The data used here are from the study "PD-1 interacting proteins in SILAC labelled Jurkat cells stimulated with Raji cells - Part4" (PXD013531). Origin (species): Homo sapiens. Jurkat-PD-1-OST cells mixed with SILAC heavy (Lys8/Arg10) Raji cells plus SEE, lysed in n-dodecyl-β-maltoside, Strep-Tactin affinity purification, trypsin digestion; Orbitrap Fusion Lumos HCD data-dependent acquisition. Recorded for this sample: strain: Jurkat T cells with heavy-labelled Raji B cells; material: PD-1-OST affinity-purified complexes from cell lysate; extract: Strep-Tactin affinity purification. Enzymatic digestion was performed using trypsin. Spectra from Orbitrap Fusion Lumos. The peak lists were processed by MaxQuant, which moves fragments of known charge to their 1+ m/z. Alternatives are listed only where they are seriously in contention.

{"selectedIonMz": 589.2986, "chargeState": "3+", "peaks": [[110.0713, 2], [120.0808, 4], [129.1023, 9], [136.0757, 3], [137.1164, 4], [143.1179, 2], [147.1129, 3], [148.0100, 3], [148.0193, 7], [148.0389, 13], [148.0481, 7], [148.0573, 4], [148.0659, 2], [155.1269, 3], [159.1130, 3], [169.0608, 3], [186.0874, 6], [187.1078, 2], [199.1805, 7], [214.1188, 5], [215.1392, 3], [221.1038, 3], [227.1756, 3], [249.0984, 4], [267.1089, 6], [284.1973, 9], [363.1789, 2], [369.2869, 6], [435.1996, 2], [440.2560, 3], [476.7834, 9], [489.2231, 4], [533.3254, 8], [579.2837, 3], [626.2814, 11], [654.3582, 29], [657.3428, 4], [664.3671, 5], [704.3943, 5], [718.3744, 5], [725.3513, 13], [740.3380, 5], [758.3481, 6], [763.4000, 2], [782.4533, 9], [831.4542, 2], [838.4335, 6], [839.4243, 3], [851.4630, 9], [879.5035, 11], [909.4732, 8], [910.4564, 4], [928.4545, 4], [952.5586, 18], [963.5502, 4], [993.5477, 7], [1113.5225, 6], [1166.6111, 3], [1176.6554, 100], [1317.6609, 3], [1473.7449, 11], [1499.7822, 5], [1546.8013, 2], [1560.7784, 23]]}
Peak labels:
155.1269 y1
489.2231 y4
626.2814 y5
725.3513 y6
363.1789 y6++
838.4335 y7
909.4732 y8
1166.6111 y11
657.3428 y12++
1499.7822 y14
267.1089 b2
758.3481 b7
928.4545 b9
137.1164 y1-H2O
249.0984 b2-H2O
435.1996 b4-H2O
740.3380 b7-H2O
284.1973 VAI internal
110.0713 Imm-H
120.0808 Imm-F
Possible identities:
1. EHSVFTGVAIVHC(cam)SSK(+8) - secure, 99%
PTMs: carbamidomethylation on C13 and a heavy SILAC label on K16 | Formula: C70[13C]6H120N20[15N]2O24S | Calculated mass: 1764.8709 Da | Error: +1.8 ppm | Matched intensity: 22% | Cleavages seen: 10 of 15 | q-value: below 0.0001 | Measured neutral mass: 1764.874 Da | Order not fixed by the main ion series: E1-H2, S3-V4, T6-G7, C13-S15